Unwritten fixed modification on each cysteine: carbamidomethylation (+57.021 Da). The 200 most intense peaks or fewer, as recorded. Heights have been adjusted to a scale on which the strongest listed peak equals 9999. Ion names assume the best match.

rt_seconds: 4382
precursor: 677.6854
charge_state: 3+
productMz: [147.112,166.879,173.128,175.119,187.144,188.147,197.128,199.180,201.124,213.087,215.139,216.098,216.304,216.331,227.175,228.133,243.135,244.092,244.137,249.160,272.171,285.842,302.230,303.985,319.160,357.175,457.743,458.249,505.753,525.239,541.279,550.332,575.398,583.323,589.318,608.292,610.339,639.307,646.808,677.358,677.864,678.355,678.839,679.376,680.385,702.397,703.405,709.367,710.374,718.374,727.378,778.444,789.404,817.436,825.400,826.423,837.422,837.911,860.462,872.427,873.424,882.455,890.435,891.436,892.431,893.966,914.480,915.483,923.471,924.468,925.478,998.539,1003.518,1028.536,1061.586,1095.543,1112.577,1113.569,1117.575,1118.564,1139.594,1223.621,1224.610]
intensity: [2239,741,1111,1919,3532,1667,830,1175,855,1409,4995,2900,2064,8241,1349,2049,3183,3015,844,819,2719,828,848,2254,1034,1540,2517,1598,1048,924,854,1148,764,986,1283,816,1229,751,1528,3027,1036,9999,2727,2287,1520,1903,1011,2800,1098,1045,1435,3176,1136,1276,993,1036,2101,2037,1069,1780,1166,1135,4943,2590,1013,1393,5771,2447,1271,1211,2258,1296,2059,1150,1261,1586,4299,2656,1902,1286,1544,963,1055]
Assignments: y(1) at 147.112, y(5) at 589.318, y(6) at 702.397, y(7) at 817.436, y(8) at 914.480, y(8)^2 at 457.743, b(6) at 727.378, b(7) at 890.435, b(8) at 1003.518, b(4)-18 at 525.239, b(5)-17 at 639.307, b(6)-18 at 709.367, b(7)-18 at 872.427, y(8)^2 iso1 at 458.249, y(6) iso1 at 703.405, b(6)-18 iso1 at 710.374, b(7)-18 iso1 at 873.424, b(7) iso1 at 891.436, y(8) iso1 at 915.483
Interpretation: EQERLAYINPDLALEEK
Confidence in the match: 0.99
Error: +1.1 ppm | Matched intensity: 25% | Cleavages seen: 8 of 16 | Order not fixed by the main ion series: E1-A6, A13-E16
Probably co-isolated: IENGYVEYLVR/2 at m/z 677.85, with y(1) at 175.119, b(2) at 243.135, b(3) at 357.175, y(4) at 550.332, y(5) at 679.376, y(6) at 778.444, y(9) at 1112.577

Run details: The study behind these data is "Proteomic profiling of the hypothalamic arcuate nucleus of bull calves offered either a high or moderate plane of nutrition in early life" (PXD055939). The biological source of the sample is Bos taurus. The sample: material: hypothalamic arcuate nucleus. For digestion, trypsin was used. Acquisition details: instrument Q Exactive HF, fragmentation HCD.